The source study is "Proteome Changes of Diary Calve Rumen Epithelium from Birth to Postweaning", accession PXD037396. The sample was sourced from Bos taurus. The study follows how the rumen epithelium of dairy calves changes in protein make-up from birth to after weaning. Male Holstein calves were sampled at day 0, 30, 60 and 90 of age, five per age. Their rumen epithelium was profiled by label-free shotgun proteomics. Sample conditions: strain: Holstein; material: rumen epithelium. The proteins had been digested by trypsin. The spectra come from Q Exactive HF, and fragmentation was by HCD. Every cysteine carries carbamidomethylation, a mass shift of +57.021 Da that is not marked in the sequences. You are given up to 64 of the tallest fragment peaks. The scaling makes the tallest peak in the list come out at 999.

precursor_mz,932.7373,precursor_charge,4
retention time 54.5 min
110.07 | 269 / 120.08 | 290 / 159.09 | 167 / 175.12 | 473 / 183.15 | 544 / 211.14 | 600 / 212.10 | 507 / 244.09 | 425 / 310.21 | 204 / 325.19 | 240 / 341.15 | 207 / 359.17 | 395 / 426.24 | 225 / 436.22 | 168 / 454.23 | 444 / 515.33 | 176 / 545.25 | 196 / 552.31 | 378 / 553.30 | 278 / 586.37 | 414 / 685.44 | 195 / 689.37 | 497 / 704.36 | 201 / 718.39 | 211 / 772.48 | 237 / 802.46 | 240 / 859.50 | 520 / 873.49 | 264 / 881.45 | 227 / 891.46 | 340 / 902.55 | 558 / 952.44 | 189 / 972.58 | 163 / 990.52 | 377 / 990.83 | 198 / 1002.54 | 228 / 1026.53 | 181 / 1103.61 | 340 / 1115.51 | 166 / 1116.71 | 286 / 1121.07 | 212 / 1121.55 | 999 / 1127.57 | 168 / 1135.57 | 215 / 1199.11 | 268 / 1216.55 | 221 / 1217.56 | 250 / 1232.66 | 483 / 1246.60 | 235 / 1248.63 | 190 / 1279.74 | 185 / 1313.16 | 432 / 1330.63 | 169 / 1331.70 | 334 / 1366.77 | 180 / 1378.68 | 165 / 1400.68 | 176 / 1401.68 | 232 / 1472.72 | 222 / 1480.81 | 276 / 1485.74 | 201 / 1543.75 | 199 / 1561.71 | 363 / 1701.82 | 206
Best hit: ELATLQQQSPEHSLTHPELSVAVEMLSSVALINR, probability 90%
Modified residues: none
Elemental formula: C161H267N45O54S
Monoisotopic mass: 3726.9251 Da
Explained intensity: 25%
Bonds covered: 10 of 33
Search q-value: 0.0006
Observed mass: 3726.920 Da
Marked peaks: 110.07 imm(H), 175.12 y1, 515.33 y4, 552.31 y10^2+, 586.37 y5, 685.44 y6, 772.48 y7, 859.50 y8, 972.58 y9, 1103.61 y10, 1199.11 b22^2+, 1232.66 y11, 1248.63 b23^2+, 1313.16 b24^2+, 1378.68 b25^2+